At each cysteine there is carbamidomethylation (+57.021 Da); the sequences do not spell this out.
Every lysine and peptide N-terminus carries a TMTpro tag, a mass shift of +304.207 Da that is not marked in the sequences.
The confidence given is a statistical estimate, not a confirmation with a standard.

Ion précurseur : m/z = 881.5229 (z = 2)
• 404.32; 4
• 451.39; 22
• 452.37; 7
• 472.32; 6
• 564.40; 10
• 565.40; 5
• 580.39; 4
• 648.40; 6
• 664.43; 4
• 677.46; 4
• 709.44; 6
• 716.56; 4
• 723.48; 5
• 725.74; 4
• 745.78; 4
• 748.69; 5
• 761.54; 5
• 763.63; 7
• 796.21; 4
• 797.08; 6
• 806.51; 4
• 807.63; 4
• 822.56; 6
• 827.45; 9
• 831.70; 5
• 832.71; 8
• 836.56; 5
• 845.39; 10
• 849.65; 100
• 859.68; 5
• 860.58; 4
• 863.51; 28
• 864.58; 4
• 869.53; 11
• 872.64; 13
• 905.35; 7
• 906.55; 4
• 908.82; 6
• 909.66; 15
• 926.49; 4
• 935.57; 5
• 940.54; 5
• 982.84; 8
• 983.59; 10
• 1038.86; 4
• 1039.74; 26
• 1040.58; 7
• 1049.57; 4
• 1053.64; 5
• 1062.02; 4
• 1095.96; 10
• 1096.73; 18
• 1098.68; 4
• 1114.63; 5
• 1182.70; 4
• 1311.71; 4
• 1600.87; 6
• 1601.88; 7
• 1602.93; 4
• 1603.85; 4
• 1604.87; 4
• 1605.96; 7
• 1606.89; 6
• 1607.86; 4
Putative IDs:
1. VM[Oxidation]LYLLEEK 0.90
Mods: oxidation on M2
Intensity explained: 19%
Bond coverage: 7 of 8
Protein match: Huntingtin-associated protein 1 (Hap1, P54256)
Taxon: Rattus norvegicus
Observed mass: 1761.031 Da
Stretches of unproven order: M2-L3
What each peak is:
451.39 y1
872.64 precursor-H2O^2+
827.45 b4
452.37 y1 M+1
709.44 y3
822.56 y4
1053.64 b6
935.57 y5
940.54 b5
580.39 y2
404.32 b1
1098.68 y6
1182.70 b7
664.43 b3
1311.71 b8

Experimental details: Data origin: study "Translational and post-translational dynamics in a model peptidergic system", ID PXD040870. Source organism: Rattus norvegicus. Digest: trypsin. For these measurements the instrument was Orbitrap Fusion Lumos and fragmentation was done by CID. Fragment m/z values are accurate only to about 0.5.